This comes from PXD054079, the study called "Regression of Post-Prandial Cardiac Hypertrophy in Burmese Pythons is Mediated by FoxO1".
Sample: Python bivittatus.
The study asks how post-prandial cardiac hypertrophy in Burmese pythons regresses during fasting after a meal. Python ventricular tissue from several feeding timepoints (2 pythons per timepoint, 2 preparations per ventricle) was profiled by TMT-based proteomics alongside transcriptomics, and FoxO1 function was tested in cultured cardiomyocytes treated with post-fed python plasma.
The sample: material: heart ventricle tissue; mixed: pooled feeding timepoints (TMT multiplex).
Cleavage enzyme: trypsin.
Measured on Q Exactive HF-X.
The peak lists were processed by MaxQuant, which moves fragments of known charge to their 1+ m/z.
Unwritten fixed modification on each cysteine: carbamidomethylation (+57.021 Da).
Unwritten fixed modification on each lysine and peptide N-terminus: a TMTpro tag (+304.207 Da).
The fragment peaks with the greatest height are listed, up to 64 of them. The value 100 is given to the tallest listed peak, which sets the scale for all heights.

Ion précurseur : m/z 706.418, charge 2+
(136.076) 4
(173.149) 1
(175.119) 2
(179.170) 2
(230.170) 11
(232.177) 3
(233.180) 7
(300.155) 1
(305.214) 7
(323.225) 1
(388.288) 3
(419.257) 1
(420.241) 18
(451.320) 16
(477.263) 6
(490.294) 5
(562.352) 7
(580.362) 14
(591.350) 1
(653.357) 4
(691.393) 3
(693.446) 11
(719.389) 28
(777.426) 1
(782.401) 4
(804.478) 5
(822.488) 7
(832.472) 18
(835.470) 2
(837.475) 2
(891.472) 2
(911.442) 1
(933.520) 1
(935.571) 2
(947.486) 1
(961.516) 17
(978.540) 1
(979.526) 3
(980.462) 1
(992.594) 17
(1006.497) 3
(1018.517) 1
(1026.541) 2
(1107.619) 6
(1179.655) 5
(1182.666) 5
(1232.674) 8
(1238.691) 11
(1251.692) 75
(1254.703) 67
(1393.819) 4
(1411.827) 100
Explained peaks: y1 +K (451.320), y2 +E (580.362), y3 +I (693.446), y4 +E (822.488), y5 +L (935.571), y6 +G (992.594), b1 +D (420.241), b2 +G (477.263), b4 +LE (719.389), b5 +I (832.472), b6 +E (961.516), y4-H2O (804.478), a3 (562.352), a4 (691.393), a6 (933.520), precursor (1411.827), int(GLE) (300.155), cleaved tag (305.214)
Best hit: DGLEIEK
Certainty: 0.99
Modifications: only the fixed ones; Formula: C50[13C]14H108N10[15N]4O20; Theoretical neutral mass: 1410.8215 Da; Protein match: Translationally-controlled tumor protein homolog (TPT1, A0A9F2R4W8); Species: Python bivittatus; Order taken from the database: none